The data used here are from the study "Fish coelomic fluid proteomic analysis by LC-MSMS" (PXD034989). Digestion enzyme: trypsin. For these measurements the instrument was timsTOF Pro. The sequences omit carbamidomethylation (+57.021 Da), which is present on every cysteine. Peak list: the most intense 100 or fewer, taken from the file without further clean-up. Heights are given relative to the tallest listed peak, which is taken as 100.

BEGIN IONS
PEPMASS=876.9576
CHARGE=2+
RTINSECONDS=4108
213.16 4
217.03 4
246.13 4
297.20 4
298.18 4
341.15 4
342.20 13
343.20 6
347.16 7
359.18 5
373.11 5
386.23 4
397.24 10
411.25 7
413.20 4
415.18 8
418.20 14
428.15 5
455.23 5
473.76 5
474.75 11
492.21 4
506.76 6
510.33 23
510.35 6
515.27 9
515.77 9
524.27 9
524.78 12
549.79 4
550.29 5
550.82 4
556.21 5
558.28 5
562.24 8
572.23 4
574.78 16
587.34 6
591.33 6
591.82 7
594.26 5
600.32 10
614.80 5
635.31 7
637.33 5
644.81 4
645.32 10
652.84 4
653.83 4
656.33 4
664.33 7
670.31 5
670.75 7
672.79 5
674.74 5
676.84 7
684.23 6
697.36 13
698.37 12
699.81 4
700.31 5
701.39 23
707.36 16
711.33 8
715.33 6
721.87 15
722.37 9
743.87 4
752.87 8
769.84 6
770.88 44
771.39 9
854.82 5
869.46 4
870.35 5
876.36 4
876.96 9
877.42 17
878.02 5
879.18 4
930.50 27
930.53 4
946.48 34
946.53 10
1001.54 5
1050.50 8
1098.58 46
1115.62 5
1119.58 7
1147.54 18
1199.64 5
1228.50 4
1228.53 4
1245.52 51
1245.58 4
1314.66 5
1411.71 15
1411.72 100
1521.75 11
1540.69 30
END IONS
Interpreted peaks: 347.16 y3 +GDR, 418.20 y4 +A, 701.39 y7 +GLL, 930.50 y10 +SAA, 1001.54 y11 +A, 1098.58 y12 +P, 549.79 y12 2+, 1199.64 y13 +T, 600.32 y13 2+, 1314.66 y14 +D, 1411.71 y15 +P, 770.88 y16 2+ +E, 213.16 b2 +LV, 342.20 b3 +E, 591.33 y13-H2O 2+, 591.82 y13-NH3 2+, 697.36 y15-H2O 2+, 637.33 b6-H2O, 876.96 prec 2+, 455.23 internal-PASAAG, 343.20 b3 M+1, 550.29 y12 2+ M+1
Proposed sequence: LVEPDTPASAAGLLAGDR [near certain]
Modifications: none
Elemental formula: C75H125N21O27
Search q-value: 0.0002
Source protein: Na(+)/H(+) exchange regulatory cofactor NHE-RF (LOC116067460, A0A8C9XNL2)
Neutral mass: 1751.901 Da